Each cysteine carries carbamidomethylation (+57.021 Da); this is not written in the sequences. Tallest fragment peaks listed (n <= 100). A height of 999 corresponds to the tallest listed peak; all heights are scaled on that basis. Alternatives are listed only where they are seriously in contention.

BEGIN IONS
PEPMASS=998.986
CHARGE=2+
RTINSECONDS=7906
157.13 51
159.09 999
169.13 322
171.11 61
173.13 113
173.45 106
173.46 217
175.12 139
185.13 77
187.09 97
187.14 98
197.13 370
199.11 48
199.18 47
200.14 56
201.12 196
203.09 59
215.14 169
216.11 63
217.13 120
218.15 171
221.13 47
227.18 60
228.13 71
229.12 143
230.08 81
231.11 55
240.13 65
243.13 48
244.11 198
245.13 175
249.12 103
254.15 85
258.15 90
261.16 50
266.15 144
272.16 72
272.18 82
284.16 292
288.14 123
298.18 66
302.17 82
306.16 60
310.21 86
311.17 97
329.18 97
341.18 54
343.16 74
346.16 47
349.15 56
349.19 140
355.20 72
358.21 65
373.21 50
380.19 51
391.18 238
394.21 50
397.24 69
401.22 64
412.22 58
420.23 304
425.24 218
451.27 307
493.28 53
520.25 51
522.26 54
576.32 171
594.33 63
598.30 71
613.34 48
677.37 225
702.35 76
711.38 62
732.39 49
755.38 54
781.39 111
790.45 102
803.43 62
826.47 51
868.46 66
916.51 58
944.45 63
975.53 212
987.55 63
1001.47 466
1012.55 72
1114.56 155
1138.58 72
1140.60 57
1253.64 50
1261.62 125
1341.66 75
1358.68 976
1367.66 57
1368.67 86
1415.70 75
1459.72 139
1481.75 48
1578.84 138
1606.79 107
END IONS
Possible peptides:
* FGWFTPFIGYSQDYLR (confidence 99%)
Mods: none
Molecular formula: C99H129N21O24
Calculated mass: 1995.9519 Da
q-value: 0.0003
Taxon: Fusobacterium nucleatum
Order not fixed by the main ion series: F1-W3, S11-D13, Y14-L15
Interpreted peaks:
imm W	159.09
y11+	1358.68
y8+	1001.47
y3+	451.27
b3+	391.18
y9+	1114.56
y12+	1459.72
y1+	175.12
y10+	1261.62
y6+	781.39
y13+	1606.79
b2-H2O+	187.09
y11-NH3+	1341.66
internal PFI	358.21
y7+	944.45
internal QDYL	520.25

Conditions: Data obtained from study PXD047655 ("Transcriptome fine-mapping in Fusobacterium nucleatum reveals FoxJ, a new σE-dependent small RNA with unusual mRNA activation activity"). organism=Fusobacterium nucleatum subsp. nucleatum ATCC 23726. The sample: strain: ATCC 23726; material: cells; genome: NZ_CP028109.1. Protease for the digest: trypsin. The spectra come from Orbitrap Fusion, and fragmentation was by HCD.